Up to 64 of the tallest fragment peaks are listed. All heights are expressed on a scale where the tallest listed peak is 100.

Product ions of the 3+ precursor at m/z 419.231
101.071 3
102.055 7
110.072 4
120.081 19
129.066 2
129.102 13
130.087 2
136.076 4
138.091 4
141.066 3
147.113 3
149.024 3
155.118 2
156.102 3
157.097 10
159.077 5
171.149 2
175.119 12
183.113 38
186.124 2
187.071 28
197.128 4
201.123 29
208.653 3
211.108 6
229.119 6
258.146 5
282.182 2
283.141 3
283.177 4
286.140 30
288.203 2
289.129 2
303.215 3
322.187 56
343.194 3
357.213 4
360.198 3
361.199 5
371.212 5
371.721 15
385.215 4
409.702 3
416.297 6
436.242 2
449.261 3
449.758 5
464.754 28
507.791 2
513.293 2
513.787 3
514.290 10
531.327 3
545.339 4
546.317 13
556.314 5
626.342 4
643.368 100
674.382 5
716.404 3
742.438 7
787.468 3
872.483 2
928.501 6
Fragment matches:
175.119  y1 +R
361.199  y2 +W
546.317  y4 +GK
643.368  y5 +P
322.187  y5++
742.438  y6 +V
371.721  y6++
436.242  y7++ +E
928.501  y8 +G
464.754  y8++
514.290  y9++ +V
343.194  y9+++
229.119  b2 +EV
626.342  y5-NH3
211.108  b2-H2O
102.055  a1
201.123  a2
129.102  internal VG-CO
157.097  internal VG
159.077  internal GE-CO
186.124  internal GK
187.071  internal GE
197.128  internal VP
283.177  internal PGK
286.140  internal VGE
Proposed peptides:
1. EVVGEVPGKWR (prob. 99%)
PTMs: none; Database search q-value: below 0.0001; Measured neutral mass: 1254.671 Da; Residues the ladder does not order: E1-V2, G8-K9

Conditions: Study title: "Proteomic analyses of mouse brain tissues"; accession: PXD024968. Taxonomy: Mus musculus. Digestion was done with trypsin. Fragmentation was carried out by HCD, with Q Exactive HF as the instrument.